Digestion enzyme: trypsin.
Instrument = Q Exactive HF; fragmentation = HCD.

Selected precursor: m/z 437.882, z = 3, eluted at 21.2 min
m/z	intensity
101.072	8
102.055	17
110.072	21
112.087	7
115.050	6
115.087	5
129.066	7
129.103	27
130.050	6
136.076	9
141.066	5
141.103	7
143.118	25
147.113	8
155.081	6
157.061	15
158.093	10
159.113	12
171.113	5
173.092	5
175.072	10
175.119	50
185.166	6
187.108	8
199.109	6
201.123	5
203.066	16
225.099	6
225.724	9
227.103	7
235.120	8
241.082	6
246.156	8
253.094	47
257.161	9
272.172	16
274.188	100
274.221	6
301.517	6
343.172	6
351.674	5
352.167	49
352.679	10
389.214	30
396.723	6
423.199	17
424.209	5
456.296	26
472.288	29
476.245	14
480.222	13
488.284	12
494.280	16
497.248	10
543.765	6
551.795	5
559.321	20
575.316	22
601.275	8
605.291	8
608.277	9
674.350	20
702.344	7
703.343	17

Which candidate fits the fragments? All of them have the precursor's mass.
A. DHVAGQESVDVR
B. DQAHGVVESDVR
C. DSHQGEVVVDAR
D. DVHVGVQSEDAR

Option A: DHVAGQESVDVR.

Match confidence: high
Fragment assignments: {"imm Q": 101.072, "imm E": 102.055, "imm H": 110.072, "imm R-NH3": 112.087, "AG internal": 129.066, "VA-CO internal": 143.118, "y1-NH3": 158.093, "SV-CO internal": 159.113, "VA internal": 171.113, "y1": 175.119, "SV internal": 187.108, "a2": 225.099, "b2": 253.094, "y2-NH3": 257.161, "y2": 274.188, "y6 2+": 352.679, "y3": 389.214, "b4": 423.199, "b5": 480.222, "y4": 488.284, "y5": 575.316, "b6": 608.277}